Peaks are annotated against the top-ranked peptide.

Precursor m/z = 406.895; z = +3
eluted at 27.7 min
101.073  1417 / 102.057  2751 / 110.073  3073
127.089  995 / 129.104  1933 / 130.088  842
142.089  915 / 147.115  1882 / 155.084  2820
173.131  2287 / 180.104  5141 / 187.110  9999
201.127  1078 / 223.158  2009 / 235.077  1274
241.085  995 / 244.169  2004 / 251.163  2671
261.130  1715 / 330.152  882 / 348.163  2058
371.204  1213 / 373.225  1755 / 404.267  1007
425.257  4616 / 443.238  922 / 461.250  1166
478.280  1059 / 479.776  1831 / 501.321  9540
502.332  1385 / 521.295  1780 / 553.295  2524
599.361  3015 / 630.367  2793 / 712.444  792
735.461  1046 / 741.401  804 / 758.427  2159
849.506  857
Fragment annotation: {"147.115": "y1 +K", "404.267": "y3 +TR", "501.321": "y4 +P", "251.163": "y4^2", "630.367": "y5 +E", "758.427": "y6 +Q", "479.776": "y8^2 +SL", "553.295": "y9^2 +M[Oxidation]", "261.130": "b2 +IM[Oxidation]", "348.163": "b3 +S", "461.250": "b4 +L", "129.104": "y1-18", "130.088": "y1-17", "741.401": "y6-17", "371.204": "y6-17^2", "521.295": "y9-64^2", "330.152": "b3-18", "443.238": "b4-18", "101.073": "imm(Q)", "102.057": "imm(E)"}
Potential peptides: {"IM[Oxidation]SLQEPTRK": "firm, 99%"}
Modified residues: oxidation on M2; Calculated monoisotopic mass: 1217.6438 Da; Explained intensity: 47%; Backbone bonds with an ion: 8 of 9; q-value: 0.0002; Protein: Tryptophan--tRNA ligase (trpS, A0A1D2LWH5); Order not shown by the fragments: T8-R9

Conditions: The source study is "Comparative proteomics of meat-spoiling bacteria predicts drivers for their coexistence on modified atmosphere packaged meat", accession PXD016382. Experimental condition: material: bacterial cells; medium: meat simulation medium; time: exponential growth phase. Cleaved with trypsin. Instrument: Q Exactive HF-X; fragmentation: HCD.